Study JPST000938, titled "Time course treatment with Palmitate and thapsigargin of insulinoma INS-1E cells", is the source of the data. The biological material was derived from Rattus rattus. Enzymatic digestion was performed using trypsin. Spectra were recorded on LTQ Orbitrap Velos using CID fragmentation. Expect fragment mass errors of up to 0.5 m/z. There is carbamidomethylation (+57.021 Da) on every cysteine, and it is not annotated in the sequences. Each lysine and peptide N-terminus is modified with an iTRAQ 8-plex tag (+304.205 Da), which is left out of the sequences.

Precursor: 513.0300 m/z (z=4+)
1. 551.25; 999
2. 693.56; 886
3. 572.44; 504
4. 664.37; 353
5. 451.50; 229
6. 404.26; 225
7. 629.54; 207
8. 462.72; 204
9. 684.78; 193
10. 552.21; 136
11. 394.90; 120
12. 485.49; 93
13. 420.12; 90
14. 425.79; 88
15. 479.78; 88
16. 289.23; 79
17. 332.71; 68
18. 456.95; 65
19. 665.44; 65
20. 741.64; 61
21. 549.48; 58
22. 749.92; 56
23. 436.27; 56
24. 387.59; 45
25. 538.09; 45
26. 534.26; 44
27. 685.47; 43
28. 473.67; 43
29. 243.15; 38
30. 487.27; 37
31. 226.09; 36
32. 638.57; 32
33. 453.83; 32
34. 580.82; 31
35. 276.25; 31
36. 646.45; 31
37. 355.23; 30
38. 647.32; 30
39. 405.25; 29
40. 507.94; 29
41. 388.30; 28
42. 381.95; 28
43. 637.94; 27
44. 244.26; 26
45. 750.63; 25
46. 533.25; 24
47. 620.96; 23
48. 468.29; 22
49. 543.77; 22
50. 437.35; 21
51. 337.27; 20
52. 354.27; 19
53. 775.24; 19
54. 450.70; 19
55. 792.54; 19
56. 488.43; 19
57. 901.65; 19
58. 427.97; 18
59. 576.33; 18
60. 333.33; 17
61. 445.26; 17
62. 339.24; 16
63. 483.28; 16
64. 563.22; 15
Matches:
1) IRVDILENQLM(ox)DNR [99%]
Modifications: oxidation on M11
Bonds covered: 8 of 13
Residues the ladder does not order: I1-D4, L6-E7, N13-R14
Fragment ions:
y4	551.25
b9++	693.56
b7++	572.44
y5	664.37
b5++	451.50
y3	404.26
b8++	629.54
y4 isotope	552.21
b4++	394.90
y2	289.23
y5 isotope	665.44
y4-NH3	534.26
y7++	453.83
y3 isotope	405.25
y4-H2O	533.25